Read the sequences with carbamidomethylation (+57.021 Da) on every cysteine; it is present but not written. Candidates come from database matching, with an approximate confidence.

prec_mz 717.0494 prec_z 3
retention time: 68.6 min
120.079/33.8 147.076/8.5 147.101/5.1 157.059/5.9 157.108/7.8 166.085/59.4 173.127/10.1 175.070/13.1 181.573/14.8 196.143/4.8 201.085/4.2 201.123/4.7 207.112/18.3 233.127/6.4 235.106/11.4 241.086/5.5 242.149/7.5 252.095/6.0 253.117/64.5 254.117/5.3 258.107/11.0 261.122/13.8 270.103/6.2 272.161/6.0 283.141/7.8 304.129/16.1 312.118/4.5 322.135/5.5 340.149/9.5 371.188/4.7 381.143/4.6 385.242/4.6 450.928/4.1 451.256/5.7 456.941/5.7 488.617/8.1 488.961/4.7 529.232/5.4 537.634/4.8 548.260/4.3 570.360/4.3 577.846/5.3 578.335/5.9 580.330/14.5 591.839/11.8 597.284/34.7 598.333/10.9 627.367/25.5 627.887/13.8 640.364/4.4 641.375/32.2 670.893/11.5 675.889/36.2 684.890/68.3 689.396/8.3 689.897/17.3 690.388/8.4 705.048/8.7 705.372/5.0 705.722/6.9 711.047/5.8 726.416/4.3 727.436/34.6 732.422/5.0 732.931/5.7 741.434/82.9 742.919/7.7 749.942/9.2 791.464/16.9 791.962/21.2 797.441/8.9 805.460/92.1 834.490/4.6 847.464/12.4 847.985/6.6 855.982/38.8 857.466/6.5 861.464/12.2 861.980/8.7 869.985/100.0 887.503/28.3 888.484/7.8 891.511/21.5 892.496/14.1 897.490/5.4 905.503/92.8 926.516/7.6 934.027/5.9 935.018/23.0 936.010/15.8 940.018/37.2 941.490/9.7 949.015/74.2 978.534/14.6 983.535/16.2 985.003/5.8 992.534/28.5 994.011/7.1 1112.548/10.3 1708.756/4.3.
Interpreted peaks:
| m/z | ion |
|---|---|
| 166.085 | y1 +F |
| 253.117 | y2 +S |
| 340.149 | y3 +S |
| 591.839 | b10(2+) |
| 641.375 | b11(2+) +V |
| 684.890 | b12(2+) +S |
| 741.434 | b13(2+) +L |
| 805.460 | b14(2+) +Q |
| 869.985 | b15(2+) +E |
| 905.503 | b16(2+) +A |
| 949.015 | b17(2+) +S |
| 992.534 | b18(2+) +S |
| 235.106 | y2-H2O |
| 322.135 | y3-H2O |
| 834.490 | b7-NH3 |
| 675.889 | b12-H2O(2+) |
| 732.422 | b13-H2O(2+) |
| 861.464 | b15-NH3(2+) |
| 940.018 | b17-H2O(2+) |
| 983.535 | b18-H2O(2+) |
| 711.047 | p-H2O(3+) |
| 147.076 | internal-SS-CO |
| 157.059 | internal-SS-H2O |
| 173.127 | internal-LS-CO |
| 175.070 | internal-SS |
| 201.085 | internal-EA |
| 201.123 | internal-LS |
| 242.149 | internal-QL |
| 258.107 | internal-QE |
| 120.079 | imm(F) |
Proposed peptide: RQLSLPRFPSVSLQEASSF 0.99
Modified residues: none | Elemental formula: C96H153N27O29 | Error: -3.0 ppm | Intensity explained: 56% | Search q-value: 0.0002 | Source protein: Proline-rich protein 4 (PRR4, Q16378) | Location: 100-118 | Taxon: Homo sapiens | Order not shown by the fragments: R1-S10

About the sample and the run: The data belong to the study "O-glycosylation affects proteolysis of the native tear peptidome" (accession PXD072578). The sample was prepared from Homo sapiens. Conditions of this sample: material: tear fluid; extract: endogenous peptides (10 kDa filtrate). Digestion enzyme: none used. Measured on Orbitrap Eclipse (HCD).